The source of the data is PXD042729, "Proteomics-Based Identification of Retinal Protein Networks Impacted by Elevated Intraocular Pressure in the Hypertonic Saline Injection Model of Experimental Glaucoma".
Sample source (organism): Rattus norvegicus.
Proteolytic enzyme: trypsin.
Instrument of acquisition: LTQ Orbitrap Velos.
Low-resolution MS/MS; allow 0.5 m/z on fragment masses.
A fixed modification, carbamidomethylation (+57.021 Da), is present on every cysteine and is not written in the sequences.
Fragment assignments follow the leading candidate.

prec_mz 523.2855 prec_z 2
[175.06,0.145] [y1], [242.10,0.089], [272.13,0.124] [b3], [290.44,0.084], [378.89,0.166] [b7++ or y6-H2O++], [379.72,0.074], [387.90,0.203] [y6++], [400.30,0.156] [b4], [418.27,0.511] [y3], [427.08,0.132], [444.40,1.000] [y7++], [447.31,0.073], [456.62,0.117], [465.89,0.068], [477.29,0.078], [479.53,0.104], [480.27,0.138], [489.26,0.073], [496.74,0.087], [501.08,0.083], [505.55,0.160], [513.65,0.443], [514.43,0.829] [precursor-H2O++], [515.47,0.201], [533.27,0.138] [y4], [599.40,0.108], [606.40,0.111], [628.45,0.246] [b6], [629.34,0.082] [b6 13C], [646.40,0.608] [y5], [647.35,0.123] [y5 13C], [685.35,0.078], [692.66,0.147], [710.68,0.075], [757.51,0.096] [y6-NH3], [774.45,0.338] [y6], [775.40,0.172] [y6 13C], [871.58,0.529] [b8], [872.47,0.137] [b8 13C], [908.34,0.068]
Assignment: SALQLDKDR (very strong, 99%)
PTMs: none
Chemical formula: C43H76N14O16
Error: +0.1 ppm
Intensity explained: 68%
Backbone bonds with an ion: 6 of 8
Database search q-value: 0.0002
From protein: Ciliary rootlet coiled-coil, rootletin (Crocc, A0A8I5ZN13)
Taxon: Rattus norvegicus
Order not shown by the fragments: S1-A2, K7-D8